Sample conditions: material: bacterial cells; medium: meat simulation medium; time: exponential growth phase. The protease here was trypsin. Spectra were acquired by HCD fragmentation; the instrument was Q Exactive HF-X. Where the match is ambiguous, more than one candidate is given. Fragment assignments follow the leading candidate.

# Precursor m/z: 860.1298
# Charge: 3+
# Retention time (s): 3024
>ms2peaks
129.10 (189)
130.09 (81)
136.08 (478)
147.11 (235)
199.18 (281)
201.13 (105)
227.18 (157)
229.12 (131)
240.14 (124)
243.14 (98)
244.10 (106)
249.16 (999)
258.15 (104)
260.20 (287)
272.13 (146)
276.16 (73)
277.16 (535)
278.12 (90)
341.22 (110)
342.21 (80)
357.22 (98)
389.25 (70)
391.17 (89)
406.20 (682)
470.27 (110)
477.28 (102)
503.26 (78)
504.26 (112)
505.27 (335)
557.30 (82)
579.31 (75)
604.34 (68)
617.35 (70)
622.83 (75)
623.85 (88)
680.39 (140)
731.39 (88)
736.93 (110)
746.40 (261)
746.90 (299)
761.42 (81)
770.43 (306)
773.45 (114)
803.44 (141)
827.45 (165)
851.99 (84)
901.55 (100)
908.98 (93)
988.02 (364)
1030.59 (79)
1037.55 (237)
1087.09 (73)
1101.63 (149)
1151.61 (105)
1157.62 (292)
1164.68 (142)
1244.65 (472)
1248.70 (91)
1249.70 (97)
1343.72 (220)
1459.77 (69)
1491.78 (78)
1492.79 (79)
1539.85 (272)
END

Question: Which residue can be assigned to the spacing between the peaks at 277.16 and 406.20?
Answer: Peak-to-peak difference 129.04; matches glutamate (E), residue mass 129.04.

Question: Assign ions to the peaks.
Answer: 147.11 -> y1 +K; 276.16 -> y2 +E; 761.42 -> y6; 1157.62 -> y10; 579.31 -> y10++; 1244.65 -> y11 +S; 622.83 -> y11++; 1343.72 -> y12 +V; 1539.85 -> y14 +PV; 770.43 -> y14++; 827.45 -> y15++ +N; 908.98 -> y16++ +Y; 988.02 -> y18++ +GT; 1037.55 -> y19++ +V; 1087.09 -> y20++ +V; 1151.61 -> y21++ +E; 277.16 -> b2 +YI; 406.20 -> b3 +E; 505.27 -> b4 +V; 604.34 -> b5 +V; 129.10 -> y1-H2O; 130.09 -> y1-NH3; 258.15 -> y2-H2O; 249.16 -> a2; 477.28 -> a4; 201.13 -> int EV-CO; 229.12 -> int EV; 243.14 -> int IE; 278.12 -> int YN; 342.21 -> int IEV; 136.08 -> Y immonium

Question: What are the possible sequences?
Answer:
  YIEVVGTYNPVVSPAEVKVEEEK: secure
Looks chimeric with: IINEFAEKAEALEIK, charge 2, m/z 859.48; its peaks: 227.18 -> b2; 260.20 -> y2; 341.22 -> b3; 389.25 -> y3; 470.27 -> b4; 773.45 -> y7; 901.55 -> y8; 1030.59 -> y9; 1101.63 -> y10; 1248.70 -> y11; 1491.78 -> y13